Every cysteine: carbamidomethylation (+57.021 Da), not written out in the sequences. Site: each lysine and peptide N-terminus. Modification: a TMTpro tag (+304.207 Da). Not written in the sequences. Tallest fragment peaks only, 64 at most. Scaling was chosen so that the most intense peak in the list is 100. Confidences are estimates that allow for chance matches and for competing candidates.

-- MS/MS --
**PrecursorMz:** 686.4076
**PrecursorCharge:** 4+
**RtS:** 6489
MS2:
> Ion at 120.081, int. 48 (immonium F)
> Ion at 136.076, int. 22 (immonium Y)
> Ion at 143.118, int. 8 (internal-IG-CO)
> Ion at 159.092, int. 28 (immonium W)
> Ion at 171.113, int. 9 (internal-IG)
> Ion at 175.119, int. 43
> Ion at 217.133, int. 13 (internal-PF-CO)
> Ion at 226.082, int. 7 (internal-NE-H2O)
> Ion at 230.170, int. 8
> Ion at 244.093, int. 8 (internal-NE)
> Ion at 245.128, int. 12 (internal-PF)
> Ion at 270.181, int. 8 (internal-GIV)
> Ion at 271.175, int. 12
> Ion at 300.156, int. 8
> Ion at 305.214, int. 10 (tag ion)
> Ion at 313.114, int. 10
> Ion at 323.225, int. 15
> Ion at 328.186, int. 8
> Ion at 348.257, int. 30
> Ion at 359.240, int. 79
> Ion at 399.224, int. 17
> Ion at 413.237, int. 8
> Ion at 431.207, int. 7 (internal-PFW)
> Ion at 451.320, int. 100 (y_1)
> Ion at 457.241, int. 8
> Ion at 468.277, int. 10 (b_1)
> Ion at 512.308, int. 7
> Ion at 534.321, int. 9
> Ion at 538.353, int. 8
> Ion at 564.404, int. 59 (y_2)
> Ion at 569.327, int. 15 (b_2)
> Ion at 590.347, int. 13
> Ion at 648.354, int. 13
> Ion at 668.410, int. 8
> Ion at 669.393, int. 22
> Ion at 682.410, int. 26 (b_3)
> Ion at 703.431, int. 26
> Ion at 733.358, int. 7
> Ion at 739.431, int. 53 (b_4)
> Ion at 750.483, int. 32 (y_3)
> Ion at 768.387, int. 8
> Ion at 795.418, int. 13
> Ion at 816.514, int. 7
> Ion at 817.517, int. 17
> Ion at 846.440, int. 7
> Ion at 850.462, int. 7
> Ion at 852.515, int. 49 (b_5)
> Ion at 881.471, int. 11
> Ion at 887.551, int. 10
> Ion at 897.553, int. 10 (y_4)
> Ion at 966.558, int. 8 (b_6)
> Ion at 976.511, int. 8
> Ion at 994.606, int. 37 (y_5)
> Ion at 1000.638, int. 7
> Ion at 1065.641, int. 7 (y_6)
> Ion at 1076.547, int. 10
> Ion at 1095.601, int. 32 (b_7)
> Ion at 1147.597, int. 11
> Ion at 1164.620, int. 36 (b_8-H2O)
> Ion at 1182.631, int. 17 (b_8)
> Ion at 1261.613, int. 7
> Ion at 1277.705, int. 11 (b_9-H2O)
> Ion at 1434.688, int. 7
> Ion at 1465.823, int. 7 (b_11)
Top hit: YTIGLNESLLGIVAPFWLK
Confidence: confident, 99%
Could also be: none found
Chemical formula: C120[13C]14H210N24[15N]4O32
Mass error: -0.1 ppm
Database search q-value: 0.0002
Observed mass: 2741.601 Da
Order not shown by the fragments: L9-G11, I12-V13

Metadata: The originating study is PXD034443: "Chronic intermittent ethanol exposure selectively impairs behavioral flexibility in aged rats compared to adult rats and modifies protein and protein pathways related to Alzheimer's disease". Species of origin: Rattus norvegicus. Recorded for this sample: material: hippocampus; time: young adult (8 weeks old at start); tmt mix: ethanol gavage and water gavage rats; fraction: 5. Digestion of the proteins employed trypsin. Which instrument? Q Exactive HF.